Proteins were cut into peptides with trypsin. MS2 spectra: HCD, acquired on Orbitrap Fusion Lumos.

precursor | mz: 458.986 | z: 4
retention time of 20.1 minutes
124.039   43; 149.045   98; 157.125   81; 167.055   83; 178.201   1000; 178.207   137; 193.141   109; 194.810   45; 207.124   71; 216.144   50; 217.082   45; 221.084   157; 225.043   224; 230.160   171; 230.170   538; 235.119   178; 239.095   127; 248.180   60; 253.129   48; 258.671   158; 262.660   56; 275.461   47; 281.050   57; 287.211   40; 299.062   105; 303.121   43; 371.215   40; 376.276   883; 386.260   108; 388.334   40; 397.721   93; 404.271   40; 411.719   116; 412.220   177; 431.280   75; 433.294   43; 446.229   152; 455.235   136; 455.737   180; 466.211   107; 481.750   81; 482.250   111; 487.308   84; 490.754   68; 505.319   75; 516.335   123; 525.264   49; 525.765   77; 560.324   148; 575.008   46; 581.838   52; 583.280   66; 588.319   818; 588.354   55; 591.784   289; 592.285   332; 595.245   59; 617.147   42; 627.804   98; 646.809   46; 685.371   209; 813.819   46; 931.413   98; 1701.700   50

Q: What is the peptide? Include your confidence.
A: [TMT6plex]-GTAEPHSASDAGM[Oxidation]K[TMT6plex]
Match probability: 99%

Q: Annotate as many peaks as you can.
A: 230.170 [whole tag] | 376.276 [y1] | 411.719 [b6 2+] | 431.280 [a3] | 446.229 [b7-H2O 2+] | 455.235 [b7 2+] | 481.750 [b8-H2O 2+] | 490.754 [b8 2+] | 516.335 [y3-CH4SO] | 525.264 [b9-H2O 2+] | 560.324 [a4] | 588.319 [b4] | 591.784 [b10 2+] | 592.285 [b10 2+ isotope] | 595.245 [internal-PHSASD] | 646.809 [b12-H2O 2+] | 685.371 [b5]

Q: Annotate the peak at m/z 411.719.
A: That peak, m/z 411.719, is b6 2+: the first 6 residues (GTAEPH), charge 2+.

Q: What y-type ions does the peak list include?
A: y1.

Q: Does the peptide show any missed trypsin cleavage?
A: None.